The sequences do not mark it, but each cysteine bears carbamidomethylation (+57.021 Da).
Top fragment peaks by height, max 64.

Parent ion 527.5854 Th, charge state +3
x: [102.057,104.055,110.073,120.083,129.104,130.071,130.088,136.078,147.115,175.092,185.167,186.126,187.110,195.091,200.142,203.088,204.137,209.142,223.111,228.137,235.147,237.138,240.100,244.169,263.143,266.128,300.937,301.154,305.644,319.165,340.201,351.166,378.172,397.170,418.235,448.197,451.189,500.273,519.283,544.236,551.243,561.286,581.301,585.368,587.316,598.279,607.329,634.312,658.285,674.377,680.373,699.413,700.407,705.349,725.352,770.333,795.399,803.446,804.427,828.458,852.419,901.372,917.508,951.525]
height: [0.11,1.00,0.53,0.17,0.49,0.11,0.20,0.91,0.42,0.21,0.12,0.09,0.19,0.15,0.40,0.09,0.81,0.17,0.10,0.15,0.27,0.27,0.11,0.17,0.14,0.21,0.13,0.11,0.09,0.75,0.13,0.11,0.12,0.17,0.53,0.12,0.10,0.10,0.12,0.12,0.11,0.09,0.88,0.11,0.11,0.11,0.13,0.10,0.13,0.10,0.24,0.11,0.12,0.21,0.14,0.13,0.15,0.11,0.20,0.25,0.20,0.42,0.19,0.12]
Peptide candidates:
- MAGHFNAGDVYVDGK, confident
Molecular formula: C69H101N19O22S | Matched intensity: 67% | Bonds covered: 13 of 14 | Protein match: Ribonuclease J (rnj, A0AAW9K8Y8) | Taxon: Carnobacterium maltaromaticum | Observed mass: 1579.734 Da
Ion assignments: 147.115 is y1; 204.137 is y2; 319.165 is y3; 418.235 is y4; 581.301 is y5; 680.373 is y6; 795.399 is y7; 852.419 is y8; 725.352 is y14^2+; 203.088 is b2; 397.170 is b4; 544.236 is b5; 658.285 is b6; 901.372 is b9; 451.189 is b9^2+; 129.104 is y1-H2O; 130.088 is y1-NH3; 186.126 is y2-H2O; 187.110 is y2-NH3; 301.154 is y3-H2O; 175.092 is a2; 195.091 is int GH; 235.147 is int VY-CO; 263.143 is int VY; 266.128 is int AGH; 378.172 is int DVY; 104.055 is imm M; 110.073 is imm H; 120.083 is imm F; 136.078 is imm Y

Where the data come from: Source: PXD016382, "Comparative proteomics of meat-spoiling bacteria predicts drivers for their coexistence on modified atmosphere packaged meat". Proteins were digested with trypsin. Spectra were acquired by HCD fragmentation; the instrument was Q Exactive HF-X.